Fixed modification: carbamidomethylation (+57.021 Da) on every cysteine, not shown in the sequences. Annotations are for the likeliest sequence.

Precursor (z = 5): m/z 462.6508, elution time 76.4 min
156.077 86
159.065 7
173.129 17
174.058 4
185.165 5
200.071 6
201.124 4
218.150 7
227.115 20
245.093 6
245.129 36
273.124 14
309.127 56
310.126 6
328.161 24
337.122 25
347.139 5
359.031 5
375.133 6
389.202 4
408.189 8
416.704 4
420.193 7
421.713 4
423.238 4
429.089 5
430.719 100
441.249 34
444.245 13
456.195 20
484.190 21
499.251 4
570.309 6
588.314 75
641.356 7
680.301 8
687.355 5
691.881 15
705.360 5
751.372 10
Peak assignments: y2 +AK = 218.150, y4 +PE = 444.245, y11++ = 641.356, y12++ +T = 691.881, b5 = 499.251, y2-NH3 = 201.124, a2 = 185.165
Likeliest peptide: VLDGNVESITTLIHHHVPEAK (90%)
Modified residues: none; Molecular formula: C102H165N29O32; Error: +0.0 ppm; Intensity explained: 8%; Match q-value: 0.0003; Organism: Danio rerio

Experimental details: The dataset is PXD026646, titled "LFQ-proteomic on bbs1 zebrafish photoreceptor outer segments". Sample source (organism): Danio rerio. Experimental condition: material: photoreceptor outer segments (retina); genotype: wild type sibling; time: adult, 5 months; extract: sucrose gradient enriched outer segments. Protein digestion was performed with trypsin. The measurements used Q Exactive HF as the mass spectrometer and HCD for fragmentation.